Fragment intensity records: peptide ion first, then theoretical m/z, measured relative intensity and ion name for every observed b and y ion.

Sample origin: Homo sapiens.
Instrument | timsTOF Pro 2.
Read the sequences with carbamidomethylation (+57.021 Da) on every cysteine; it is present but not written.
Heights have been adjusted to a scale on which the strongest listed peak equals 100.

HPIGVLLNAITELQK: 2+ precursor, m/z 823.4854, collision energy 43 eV
235.119	100	b2
275.171	50	y2
348.203	47	b3
388.255	43	y3
405.224	33	b4
504.293	36	b5
517.298	40	y4
617.377	41	b6
618.346	60	y5
730.461	54	b7
731.430	46	y6
802.467	38	y7
844.504	40	b8
915.541	34	b9
916.510	71	y8
1029.594	36	y9
1129.673	33	b11
1142.678	43	y10
1258.715	26	b12
1298.768	15	y12
1411.852	30	y13
1499.858	41	b14

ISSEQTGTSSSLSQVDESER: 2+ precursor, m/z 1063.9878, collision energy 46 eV
304.162	51	y2
545.257	100	b5
635.263	49	y5
646.304	45	b6
703.326	38	b7
734.332	63	y6
804.373	43	b8
862.390	54	y7
891.405	23	b9
949.422	53	y8
1062.506	44	y9
1065.469	61	b11
1236.570	71	y11
1424.650	20	y13

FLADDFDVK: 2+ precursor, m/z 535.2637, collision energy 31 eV
246.181	39	y2
361.208	15	y3
508.277	33	y4
562.251	29	b5
623.304	33	y5
738.330	27	y6
809.368	100	y7
922.452	34	y8

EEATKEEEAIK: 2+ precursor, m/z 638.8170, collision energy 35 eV
259.092	85	b2
330.130	100	b3
460.277	62	y4
559.272	90	b5
589.319	54	y5
688.315	81	b6
718.362	79	y6
817.357	15	b7
846.457	49	y7
947.504	70	y8
1017.437	84	b9
1018.542	72	y9